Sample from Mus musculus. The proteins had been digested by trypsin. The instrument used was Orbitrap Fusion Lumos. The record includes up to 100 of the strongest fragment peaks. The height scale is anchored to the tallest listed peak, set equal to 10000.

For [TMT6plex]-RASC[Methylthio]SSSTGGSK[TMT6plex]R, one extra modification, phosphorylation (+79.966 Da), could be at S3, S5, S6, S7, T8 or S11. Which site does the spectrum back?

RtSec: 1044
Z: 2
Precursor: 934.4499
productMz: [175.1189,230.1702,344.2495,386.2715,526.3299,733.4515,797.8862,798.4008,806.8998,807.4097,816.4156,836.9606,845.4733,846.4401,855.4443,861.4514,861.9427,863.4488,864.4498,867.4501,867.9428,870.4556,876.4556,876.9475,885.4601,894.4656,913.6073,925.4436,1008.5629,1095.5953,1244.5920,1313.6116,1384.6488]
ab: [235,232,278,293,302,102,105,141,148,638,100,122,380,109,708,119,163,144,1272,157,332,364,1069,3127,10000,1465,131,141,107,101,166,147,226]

S3 bears the modification, and the peptide is [TMT6plex]-RAS[Phospho]C[Methylthio]SSSTGGSK[TMT6plex]R. Evidence: y9 at 1095.5953 and y10 at 1244.5920. Fits S3. Does not fit S5. There is a fit between y8 at 1008.5629, y9 at 1095.5953 and y10 at 1244.5920 and S3, and none between y8 at 1008.5629, y9 at 1095.5953 and y10 at 1244.5920 and S6. Looking at y8 at 1008.5629, y9 at 1095.5953 and y10 at 1244.5920, the match is with S3, not with S7.

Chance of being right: 99%
Fragment ions: y1 175.1189; y5 733.4515; y8 1008.5629; y9 1095.5953; y10 1244.5920; b1 386.2715; y11-98 1313.6116; y12-98 1384.6488; b3-98 526.3299; b12-98^2+ 798.4008; precursor-98^2+ 885.4601; precursor-18^2+ 925.4436; whole tag 230.1702